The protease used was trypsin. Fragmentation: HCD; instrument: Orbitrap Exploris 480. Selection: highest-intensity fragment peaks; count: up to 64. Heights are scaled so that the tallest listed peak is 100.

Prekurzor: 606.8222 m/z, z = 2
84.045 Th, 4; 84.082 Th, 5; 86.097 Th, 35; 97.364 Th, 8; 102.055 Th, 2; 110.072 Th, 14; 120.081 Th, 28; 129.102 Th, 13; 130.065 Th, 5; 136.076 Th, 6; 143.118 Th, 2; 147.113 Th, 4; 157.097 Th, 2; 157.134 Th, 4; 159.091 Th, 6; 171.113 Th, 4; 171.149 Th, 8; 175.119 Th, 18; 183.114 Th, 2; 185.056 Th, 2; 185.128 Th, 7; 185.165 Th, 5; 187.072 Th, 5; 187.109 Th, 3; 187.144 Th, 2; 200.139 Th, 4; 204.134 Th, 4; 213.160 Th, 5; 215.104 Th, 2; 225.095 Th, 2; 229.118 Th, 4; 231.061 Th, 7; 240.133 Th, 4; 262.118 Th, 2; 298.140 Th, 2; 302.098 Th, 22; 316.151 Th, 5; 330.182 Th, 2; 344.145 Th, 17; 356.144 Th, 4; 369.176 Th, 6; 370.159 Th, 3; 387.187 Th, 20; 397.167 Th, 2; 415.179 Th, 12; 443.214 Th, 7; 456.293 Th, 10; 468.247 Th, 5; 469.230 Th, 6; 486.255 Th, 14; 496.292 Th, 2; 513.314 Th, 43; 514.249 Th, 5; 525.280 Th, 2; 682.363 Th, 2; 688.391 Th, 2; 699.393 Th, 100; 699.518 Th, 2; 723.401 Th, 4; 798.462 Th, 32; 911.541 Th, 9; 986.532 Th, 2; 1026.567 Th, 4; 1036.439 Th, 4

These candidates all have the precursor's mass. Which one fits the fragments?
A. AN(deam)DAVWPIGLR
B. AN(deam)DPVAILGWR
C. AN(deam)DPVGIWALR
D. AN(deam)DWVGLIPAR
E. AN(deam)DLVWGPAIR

Selected: E, AN(deam)DLVWGPAIR. Matched b and y ion counts: 5 for A, 5 for B, 5 for C, 6 for D and 11 for E.

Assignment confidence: near certain, 98%
Fragment assignments: immonium L/I = 86.10, internal AI-CO = 157.13, immonium W = 159.09, y1 = 175.12, internal AI = 185.13, internal LV-CO = 185.17, b2 = 187.07, internal LV = 213.16, internal DL = 229.12, internal N(deam)D = 231.06, b3 = 302.10, internal N(deam)DL = 344.15, a4 = 387.19, b4-H2O = 397.17, b4 = 415.18, internal N(deam)DLV = 443.21, y4 = 456.29, a5 = 486.26, y5-NH3 = 496.29, y5 = 513.31, b5 = 514.25, y6-NH3 = 682.36, y6 = 699.39, y7 = 798.46, y8 = 911.54, y9 = 1026.57